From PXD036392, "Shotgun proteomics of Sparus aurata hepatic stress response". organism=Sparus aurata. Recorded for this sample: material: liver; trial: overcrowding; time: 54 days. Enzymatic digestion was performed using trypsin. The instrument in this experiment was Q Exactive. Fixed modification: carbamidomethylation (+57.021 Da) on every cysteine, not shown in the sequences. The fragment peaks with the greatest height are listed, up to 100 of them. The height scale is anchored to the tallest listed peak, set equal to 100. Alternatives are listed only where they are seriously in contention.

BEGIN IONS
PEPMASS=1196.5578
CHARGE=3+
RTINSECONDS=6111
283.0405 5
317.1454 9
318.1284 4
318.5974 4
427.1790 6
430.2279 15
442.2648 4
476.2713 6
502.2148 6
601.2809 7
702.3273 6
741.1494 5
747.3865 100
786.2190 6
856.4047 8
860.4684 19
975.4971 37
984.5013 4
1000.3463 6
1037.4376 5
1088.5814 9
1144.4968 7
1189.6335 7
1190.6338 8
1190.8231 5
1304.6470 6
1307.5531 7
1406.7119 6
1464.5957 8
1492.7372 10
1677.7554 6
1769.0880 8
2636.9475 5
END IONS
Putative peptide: TSQLPAEECQYSSPVTDTTSTDTIDIPSSTEVK, probable, 90%
Mods: only the fixed ones; Monoisotopic mass: 3586.6356 Da; Precursor error: +4.4 ppm; Matched intensity: 81%; Protein match: Starch-binding domain-containing protein 1 (stbd1, A0A671W389)
Interpreted peaks:
476.27 y4
747.39 y7
860.47 y8
975.50 y9
1088.58 y10
1189.63 y11
1304.65 y12
1492.74 y14
317.15 b3
430.23 b4
856.40 b8
1144.50 b10
1307.55 b11
1677.76 b15
1464.60 b13-NH3
318.13 internal TDT
427.18 internal PAEE
502.21 internal PSSTE
601.28 internal PSSTEV
1190.63 y11 M+1